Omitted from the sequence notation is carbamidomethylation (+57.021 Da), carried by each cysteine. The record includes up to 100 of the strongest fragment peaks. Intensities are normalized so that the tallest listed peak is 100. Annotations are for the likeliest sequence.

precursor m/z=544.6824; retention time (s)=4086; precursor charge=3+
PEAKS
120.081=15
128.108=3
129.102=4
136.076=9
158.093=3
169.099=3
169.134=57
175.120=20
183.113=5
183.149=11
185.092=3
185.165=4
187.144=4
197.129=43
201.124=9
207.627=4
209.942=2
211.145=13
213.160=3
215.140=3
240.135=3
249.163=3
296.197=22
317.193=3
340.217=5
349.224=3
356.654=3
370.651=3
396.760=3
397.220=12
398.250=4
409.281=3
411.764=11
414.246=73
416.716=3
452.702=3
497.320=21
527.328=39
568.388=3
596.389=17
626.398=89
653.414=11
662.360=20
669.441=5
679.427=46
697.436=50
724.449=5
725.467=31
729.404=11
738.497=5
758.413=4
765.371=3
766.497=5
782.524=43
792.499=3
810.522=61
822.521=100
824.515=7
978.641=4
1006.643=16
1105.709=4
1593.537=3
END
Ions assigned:
y1-NH3 158.093
int. PV-CO 169.134
y1 175.120
int. VT-H2O 183.113
int. LP-CO 183.149
int. LV-CO 185.165
int. TL-CO 187.144
int. PV 197.129
int. VT 201.124
y4^2 207.627
int. LP 211.145
int. LV 213.160
int. TL 215.140
int. PAA 240.135
b4^2 249.163
int. PVV 296.197
y3 317.193
b6-H2O^2 340.217
b6^2 349.224
b7-H2O^2 396.760
y4-NH3 397.220
b3 398.250
int. LPVV 409.281
y8^2 411.764
y4 414.246
b4 497.320
y5 527.328
b5 596.389
y6 626.398
a6 669.441
b6-H2O 679.427
b6 697.436
y7 725.467
a7 782.524
b7 810.522
y8 822.521
a9 978.641
b9 1006.643
b10 1105.709
Match: RQLVVTLPVVLPAAR
Probability correct: 99%
Next best: none
Mods: none
Molecular formula: C75H134N22O18
Calculated monoisotopic mass: 1631.0246 Da
Intensity explained: 87%
Backbone bonds with an ion: 11 of 14
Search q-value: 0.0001

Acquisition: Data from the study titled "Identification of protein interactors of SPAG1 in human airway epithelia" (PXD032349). The sample is from Homo sapiens. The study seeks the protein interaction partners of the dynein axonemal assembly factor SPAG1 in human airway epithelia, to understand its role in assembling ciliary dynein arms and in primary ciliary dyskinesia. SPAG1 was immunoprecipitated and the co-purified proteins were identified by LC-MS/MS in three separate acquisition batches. Cleaved with trypsin. Instrument: Q Exactive HF; fragmentation: HCD.